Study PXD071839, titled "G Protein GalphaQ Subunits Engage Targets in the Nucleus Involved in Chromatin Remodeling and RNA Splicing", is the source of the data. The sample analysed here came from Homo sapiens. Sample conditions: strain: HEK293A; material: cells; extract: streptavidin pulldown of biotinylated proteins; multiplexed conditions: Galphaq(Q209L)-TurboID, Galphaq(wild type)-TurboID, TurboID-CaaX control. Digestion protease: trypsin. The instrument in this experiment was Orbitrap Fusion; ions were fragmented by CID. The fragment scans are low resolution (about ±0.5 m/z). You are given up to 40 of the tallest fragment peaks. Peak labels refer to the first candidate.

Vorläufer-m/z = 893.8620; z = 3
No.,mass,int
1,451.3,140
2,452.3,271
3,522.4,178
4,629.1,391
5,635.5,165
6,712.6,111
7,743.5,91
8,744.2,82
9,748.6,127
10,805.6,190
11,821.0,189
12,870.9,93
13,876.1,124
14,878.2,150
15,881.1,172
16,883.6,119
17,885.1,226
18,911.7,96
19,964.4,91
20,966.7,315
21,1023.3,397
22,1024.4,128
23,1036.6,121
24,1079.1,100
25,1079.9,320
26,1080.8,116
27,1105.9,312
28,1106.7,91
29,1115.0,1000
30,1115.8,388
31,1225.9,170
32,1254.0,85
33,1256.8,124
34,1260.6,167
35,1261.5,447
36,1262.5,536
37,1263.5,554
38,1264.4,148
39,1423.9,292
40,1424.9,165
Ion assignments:
mz,ion
451.3,y1
452.3,b1
522.4,y2
629.1,b6²⁺
635.5,y3 or y8²⁺
712.6,y10²⁺
743.5,y15³⁺
748.6,y4
821.0,b10²⁺
876.1,b11-H2O²⁺
885.1,b11²⁺
911.7,y5
964.4,y12²⁺
966.7,b12²⁺
1023.3,b13²⁺
1079.9,b14²⁺
1115.0,b15²⁺ or y15²⁺
1256.8,b6
1423.9,y10
1424.9,y10+i
Best match: (tmtpro)-FPGFAK(tmtpro)PGTEQYLLAK(tmtpro) (almost certain, 99%)
Elemental formula: C109[13C]21H202N22[15N]6O31; Calculated mass: 2678.5617 Da; Intensity explained: 54%; Cleavages seen: 9 of 15; From protein: Sorting nexin-9 (SNX9, Q9Y5X1); Residues: 208-223; Taxon: Homo sapiens; Measured neutral mass: 2678.564 Da; Order not shown by the fragments: P2-F4, A5-K6, P7-E10